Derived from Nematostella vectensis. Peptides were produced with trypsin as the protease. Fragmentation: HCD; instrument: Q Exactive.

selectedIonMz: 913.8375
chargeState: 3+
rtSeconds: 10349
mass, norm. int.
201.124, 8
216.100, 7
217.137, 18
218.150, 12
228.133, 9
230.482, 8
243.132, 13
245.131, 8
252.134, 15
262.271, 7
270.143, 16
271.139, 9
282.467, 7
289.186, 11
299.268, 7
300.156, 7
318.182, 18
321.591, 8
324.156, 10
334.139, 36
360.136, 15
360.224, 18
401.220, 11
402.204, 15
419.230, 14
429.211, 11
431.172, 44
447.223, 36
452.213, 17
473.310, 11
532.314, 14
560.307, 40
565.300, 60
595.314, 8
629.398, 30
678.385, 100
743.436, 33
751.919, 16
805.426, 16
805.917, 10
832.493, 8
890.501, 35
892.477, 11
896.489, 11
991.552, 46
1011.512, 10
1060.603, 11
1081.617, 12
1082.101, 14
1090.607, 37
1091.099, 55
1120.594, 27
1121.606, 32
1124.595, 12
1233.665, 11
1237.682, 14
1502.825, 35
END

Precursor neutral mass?
It comes to 2738.491 Da, via (m/z − 1.00728) × 3.

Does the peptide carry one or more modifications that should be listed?
No, there is none to report.

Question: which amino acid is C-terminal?
K, lysine.

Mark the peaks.
y2-NH3 201.12, y2 218.15, int LE 243.13, int PTA-H2O 252.13, int PTA 270.14, int NGV 271.14, y3 289.19, int GFL 318.18, int PPE 324.16, b3 334.14, y4 360.22, a4 419.23, b4-H2O 429.21, b4 447.22, int PPEQ 452.21, y5 473.31, a5 532.31, b5 560.31, int PPEQI 565.30, y7 629.40, int PPEQII 678.39, y8 743.44, y15²⁺ 751.92, y9 890.50, y10 991.55, b9 1011.51, y21-NH3²⁺ 1082.10, y21²⁺ 1090.61, y11 1120.59, y11 M+1 1121.61, b10 1124.60, y12 1233.67, b11 1237.68, y15 1502.83

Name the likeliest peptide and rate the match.
EGFLLPPEQIIPTALETFNGVIAAAK (99%)